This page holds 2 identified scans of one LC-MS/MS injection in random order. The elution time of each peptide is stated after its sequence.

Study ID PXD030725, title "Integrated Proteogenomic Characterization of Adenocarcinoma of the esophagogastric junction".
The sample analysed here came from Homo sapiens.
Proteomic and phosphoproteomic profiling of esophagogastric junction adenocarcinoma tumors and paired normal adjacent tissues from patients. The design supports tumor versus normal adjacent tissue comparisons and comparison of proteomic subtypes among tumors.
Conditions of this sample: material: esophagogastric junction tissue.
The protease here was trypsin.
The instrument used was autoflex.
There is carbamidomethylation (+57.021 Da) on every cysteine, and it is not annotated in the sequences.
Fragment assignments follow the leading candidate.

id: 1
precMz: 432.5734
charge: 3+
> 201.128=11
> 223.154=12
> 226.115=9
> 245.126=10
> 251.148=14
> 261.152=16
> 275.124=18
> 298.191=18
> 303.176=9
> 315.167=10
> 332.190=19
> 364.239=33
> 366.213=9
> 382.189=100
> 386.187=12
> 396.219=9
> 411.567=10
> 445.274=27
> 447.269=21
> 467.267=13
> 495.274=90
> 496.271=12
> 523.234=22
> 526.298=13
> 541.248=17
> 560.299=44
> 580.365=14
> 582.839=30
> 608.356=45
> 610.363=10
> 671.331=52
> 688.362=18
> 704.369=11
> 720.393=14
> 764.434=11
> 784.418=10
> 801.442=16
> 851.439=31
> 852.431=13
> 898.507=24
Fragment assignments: y2 at 261.152; y3 at 332.190; y4 at 445.274; y5 at 560.299; y6 at 688.362; y7 at 801.442; y9^2+ at 526.298; y10^2+ at 582.839; b2 at 245.126; b3 at 382.189; b4 at 495.274; b5 at 608.356; b7 at 851.439; y3-NH3 at 315.167; y6-NH3 at 671.331; y7-NH3 at 784.418; a5 at 580.365; LH-CO internal at 223.154; LH internal at 251.148
Suggested sequence: MLHLLQDLANK (confident)
RT (min): 50.7

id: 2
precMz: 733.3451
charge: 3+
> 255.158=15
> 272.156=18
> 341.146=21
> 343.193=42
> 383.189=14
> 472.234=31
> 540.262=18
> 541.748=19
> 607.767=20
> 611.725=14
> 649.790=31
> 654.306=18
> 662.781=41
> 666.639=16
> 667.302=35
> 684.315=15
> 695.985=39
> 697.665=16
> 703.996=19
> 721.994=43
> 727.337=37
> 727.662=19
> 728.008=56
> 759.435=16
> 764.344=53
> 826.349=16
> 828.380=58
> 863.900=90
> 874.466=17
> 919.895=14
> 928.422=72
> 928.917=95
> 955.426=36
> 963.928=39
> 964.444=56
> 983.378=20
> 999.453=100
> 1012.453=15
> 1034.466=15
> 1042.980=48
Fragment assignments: y8 at 759.435; y9 at 874.466; y14^2+ at 764.344; y15^2+ at 828.380; y16^2+ at 863.900; y17^2+ at 928.422; y18^2+ at 963.928; y19^2+ at 999.453; y19^3+ at 666.639; y20^2+ at 1042.980; b3 at 272.156; b4 at 343.193; b5 at 472.234; b10^2+ at 541.748; b12^2+ at 662.781; y17-NH3^2+ at 919.895; y18-NH3^2+ at 955.426; y20-NH3^2+ at 1034.466; b7-NH3 at 654.306; precursor-H2O^3+ at 727.337; precursor-NH3^3+ at 727.662; y17^2+ M+1 at 928.917
Suggested sequence: LSAAEAQNHCNQN[+0.9840]GGNLATVK (fairly confident)
RT (min): 17.7